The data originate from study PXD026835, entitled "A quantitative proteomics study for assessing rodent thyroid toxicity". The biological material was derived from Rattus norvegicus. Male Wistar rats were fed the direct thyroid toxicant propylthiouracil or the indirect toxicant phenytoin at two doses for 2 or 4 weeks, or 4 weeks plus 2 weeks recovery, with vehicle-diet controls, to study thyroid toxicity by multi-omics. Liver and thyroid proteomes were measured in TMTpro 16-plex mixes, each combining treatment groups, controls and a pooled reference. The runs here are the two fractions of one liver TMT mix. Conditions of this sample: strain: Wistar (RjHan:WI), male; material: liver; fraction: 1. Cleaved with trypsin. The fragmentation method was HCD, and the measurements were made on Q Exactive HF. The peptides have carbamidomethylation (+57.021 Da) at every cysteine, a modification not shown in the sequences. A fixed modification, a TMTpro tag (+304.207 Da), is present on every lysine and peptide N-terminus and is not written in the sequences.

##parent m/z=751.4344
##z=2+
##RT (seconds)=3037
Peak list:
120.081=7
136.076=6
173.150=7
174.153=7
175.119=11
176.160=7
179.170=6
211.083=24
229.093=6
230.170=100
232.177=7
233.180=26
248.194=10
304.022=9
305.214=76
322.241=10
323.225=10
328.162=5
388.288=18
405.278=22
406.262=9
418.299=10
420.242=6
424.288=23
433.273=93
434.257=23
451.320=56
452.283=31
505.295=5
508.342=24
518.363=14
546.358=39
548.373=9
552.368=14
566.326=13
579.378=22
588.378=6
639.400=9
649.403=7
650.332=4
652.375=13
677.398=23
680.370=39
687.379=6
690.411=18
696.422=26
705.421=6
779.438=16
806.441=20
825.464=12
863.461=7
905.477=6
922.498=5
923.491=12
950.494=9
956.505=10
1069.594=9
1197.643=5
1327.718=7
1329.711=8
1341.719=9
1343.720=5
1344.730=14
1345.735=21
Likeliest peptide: QLMEGSTK - 0.99
Backbone bonds with an ion: 7 of 7
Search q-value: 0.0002
Order not shown by the fragments: none
Identified fragments:
- cleaved tag, 305.214
- a1, 405.278
- b1, 433.273
- y1, 451.320
- a2, 518.363
- b2, 546.358
- y2, 552.368
- y3, 639.400
- a3, 649.403
- b3, 677.398
- y4, 696.422
- b4, 806.441
- y5, 825.464
- b5, 863.461
- a6, 922.498
- b6, 950.494
- y6, 956.505
- y7, 1069.594